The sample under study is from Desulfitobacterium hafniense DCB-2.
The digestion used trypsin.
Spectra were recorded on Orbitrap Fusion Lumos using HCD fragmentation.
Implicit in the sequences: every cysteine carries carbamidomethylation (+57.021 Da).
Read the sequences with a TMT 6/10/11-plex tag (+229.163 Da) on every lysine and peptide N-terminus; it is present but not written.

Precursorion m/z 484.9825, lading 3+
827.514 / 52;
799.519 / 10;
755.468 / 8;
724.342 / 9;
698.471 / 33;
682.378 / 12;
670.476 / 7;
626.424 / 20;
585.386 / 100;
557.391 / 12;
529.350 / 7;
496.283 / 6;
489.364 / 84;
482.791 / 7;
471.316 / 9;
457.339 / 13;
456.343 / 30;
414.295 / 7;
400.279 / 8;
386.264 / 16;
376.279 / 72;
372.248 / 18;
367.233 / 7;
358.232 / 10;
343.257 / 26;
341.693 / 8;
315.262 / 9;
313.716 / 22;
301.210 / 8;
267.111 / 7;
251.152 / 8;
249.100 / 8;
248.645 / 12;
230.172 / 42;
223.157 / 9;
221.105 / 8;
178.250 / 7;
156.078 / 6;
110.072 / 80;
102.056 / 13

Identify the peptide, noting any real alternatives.
LLEIQ[Deamidated]HLK
Est. probability: 99%
Other contenders: nothing close

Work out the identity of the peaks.
585.386 is b3, 489.364 is y2, 110.072 is Imm-H, 376.279 is y1, 827.514 is b5, 230.172 is whole tag, 698.471 is b4, 456.343 is b2, 343.257 is b1, 313.716 is y3(2+), 626.424 is y3, 102.056 is Imm-E, 557.391 is a3, 799.519 is a5, 315.262 is a1, 223.157 is internal HL-CO, 755.468 is y4, 251.152 is internal HL, 482.791 is b6(2+), 267.111 is internal Q[Deamidated]H, 670.476 is a4

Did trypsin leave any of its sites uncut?
No, none.

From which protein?
Oligopeptide/dipeptide ABC transporter, ATPase subunit (Dhaf_3017, B8FZX9), residues 7 to 14.

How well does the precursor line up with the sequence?
The theoretical m/z is 484.9779, which gives an error of +9.6 ppm.

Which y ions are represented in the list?
y1, y2, y3 and y4.